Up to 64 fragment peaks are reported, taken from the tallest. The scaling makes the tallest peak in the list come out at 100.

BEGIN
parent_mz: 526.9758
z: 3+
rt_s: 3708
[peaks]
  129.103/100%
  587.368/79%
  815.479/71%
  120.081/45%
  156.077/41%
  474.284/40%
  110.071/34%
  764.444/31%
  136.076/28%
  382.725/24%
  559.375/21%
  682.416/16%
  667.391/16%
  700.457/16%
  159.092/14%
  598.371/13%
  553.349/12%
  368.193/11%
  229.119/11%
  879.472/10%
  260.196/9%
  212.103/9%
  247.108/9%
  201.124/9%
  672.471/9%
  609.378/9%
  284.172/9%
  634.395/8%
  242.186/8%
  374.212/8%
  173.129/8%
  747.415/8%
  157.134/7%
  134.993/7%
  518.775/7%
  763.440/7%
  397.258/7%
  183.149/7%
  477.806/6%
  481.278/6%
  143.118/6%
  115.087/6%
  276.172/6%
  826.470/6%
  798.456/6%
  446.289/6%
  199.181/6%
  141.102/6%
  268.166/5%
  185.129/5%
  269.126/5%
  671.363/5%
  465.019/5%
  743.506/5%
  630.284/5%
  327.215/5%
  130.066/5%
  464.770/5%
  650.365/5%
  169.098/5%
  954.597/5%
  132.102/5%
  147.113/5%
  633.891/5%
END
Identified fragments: Imm-H at 110.071, Imm-F at 120.081, y1+ at 156.077, int. ID-CO at 201.124, int. PN at 212.103, int. ID at 229.119, int. IK at 242.186, int. PNG at 269.126, y2+ at 284.172, b3+ at 327.215, int. PNGV at 368.193, y7-NH3++ at 374.212, y7++ at 382.725, y3+ at 397.258, a4+ at 446.289, b4+ at 474.284, int. PNGVI at 481.278, y5+ at 553.349, a5+ at 559.375, b5+ at 587.368, int. PNGVIK at 609.378, y6-NH3+ at 650.365, y6+ at 667.391, b6+ at 700.457, y7-NH3+ at 747.415, y7+ at 764.444, b7-NH3+ at 798.456, b7+ at 815.479, y8+ at 879.472
Candidates, best first:
- RGLFIIDPNGVIKH | 0.99
Molecular formula: C73H119N21O18; Monoisotopic mass: 1577.9042 Da; Taxon: Homo sapiens; Neutral mass: 1577.906 Da; Stretches of unproven order: R1-L3, G10-V11

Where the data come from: Species in the dataset: Escherichia coli and Homo sapiens. Digestion: none; peptides measured without protease treatment. Note that the data were acquired on Orbitrap Exploris 480 with HCD fragmentation.